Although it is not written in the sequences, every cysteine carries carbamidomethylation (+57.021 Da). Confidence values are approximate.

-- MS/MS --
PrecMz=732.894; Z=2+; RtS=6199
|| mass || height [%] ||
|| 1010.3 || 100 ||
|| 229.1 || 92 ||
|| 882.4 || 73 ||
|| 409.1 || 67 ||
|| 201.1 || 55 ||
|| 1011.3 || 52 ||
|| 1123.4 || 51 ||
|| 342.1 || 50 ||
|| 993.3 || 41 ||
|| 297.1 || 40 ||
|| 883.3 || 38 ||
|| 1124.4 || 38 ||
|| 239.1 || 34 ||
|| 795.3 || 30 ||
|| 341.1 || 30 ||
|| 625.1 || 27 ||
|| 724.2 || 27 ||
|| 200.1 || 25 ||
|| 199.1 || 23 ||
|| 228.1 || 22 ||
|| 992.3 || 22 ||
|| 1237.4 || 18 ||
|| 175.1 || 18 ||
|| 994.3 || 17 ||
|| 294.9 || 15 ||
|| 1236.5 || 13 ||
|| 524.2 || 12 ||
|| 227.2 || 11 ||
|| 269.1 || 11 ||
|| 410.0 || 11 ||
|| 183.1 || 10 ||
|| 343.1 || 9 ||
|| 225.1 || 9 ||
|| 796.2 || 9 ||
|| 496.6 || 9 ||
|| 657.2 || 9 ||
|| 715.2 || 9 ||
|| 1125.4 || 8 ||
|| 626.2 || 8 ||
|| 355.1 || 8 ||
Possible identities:
1. N[Deamidated]LLIQSAVTDFSR | moderate, 80%
2. NLLIQ[Deamidated]SAVTDFSR | very low, 5%
Protein: Uncharacterized protein ORF123 (ORF123, F1D1E6)
Location: 113-125
Matched peaks (first sequence):
175.1 → y1
201.1 → a2
229.1 → b2
342.1 → b3
409.1 → y3
410.0 → y3 13C
496.6 → y9-H2O++
524.2 → y4
625.1 → y5
626.2 → y5 13C
724.2 → y6
795.3 → y7
796.2 → y7 13C
882.4 → y8
883.3 → y8 13C
992.3 → y9-H2O
993.3 → y9-NH3
994.3 → y9-NH3 13C
1010.3 → y9
1011.3 → y9 13C
1123.4 → y10
1124.4 → y10 13C
1236.5 → y11

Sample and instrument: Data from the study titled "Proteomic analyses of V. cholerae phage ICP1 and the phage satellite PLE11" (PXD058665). Organisms in this study: Vibrio cholerae O1 biovar El Tor str. N16961 and Vibrio phage ICP1_2006_E. The sample: strain: ICP1_2006_Dha_E deltaCRISPR deltacas2-3; material: purified ICP1 virions; genotype: PLE-negative host; treatment: infection with ICP1_2006_Dha_E deltaCRISPR deltacas2-3 at MOI 2.5. Peptides were produced with trypsin as the protease. Which instrument and fragmentation? Orbitrap Fusion Lumos and HCD. Low-resolution MS/MS; allow 0.5 m/z on fragment masses.